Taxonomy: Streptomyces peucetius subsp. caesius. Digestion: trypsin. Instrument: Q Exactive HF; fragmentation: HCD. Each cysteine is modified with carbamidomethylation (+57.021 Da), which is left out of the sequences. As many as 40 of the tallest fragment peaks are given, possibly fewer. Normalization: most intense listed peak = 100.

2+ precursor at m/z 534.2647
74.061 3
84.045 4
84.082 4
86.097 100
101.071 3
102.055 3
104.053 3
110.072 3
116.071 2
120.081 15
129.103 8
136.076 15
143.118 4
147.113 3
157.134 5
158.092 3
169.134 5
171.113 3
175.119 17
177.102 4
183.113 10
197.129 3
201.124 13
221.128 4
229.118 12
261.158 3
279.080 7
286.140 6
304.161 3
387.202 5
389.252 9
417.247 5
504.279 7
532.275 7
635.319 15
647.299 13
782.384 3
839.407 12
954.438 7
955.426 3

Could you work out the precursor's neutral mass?
In daltons, 1066.515, from (m/z − 1.00728) × 2.

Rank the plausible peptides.
LDGFMDLTR
Match confidence: very strong

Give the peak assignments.
m/z 74.061: Imm-T
m/z 86.097: Imm-L/I
m/z 104.053: Imm-M
m/z 120.081: Imm-F
m/z 158.092: y1-NH3
m/z 175.119: y1
m/z 201.124: a2
m/z 229.118: b2
m/z 286.140: b3
m/z 389.252: y3
m/z 504.279: y4
m/z 635.319: y5
m/z 782.384: y6
m/z 839.407: y7
m/z 954.438: y8

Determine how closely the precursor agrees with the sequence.
+2.9 ppm, based on a calculated m/z of 534.2631.